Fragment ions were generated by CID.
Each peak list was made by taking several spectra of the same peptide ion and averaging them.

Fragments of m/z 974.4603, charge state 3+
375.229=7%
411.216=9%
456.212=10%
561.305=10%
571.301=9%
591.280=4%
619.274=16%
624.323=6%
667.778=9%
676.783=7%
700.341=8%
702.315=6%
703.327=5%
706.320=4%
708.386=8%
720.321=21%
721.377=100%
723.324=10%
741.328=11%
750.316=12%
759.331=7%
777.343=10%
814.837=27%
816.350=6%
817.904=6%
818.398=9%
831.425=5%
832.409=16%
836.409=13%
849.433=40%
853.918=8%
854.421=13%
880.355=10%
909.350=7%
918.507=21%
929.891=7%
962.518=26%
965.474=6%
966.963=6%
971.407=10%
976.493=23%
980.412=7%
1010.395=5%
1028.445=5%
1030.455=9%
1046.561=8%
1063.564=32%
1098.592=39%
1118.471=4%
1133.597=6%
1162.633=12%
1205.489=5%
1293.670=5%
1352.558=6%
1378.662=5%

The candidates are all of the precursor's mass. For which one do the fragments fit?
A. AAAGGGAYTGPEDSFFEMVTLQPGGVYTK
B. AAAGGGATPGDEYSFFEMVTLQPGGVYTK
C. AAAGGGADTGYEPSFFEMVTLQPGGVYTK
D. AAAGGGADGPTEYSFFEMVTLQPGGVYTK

Candidate A. Matched fragment ions of the b and y series: 15 for A, 12 for B, 12 for C and 12 for D.

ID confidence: 99%
Peak assignments: {"411.216": "y3+", "624.323": "y6+", "721.377": "y7+", "849.433": "y8+", "962.518": "y9+", "1063.564": "y10+", "1162.633": "y11+", "1293.670": "y12+", "456.212": "b7+", "619.274": "b8+", "720.321": "b9+", "777.343": "b10+", "1118.471": "b13+", "1205.489": "b14+", "1352.558": "b15+", "831.425": "y8-H2O+", "832.409": "y8-NH3+", "702.315": "b9-H2O+", "759.331": "b10-H2O+", "591.280": "a8+"}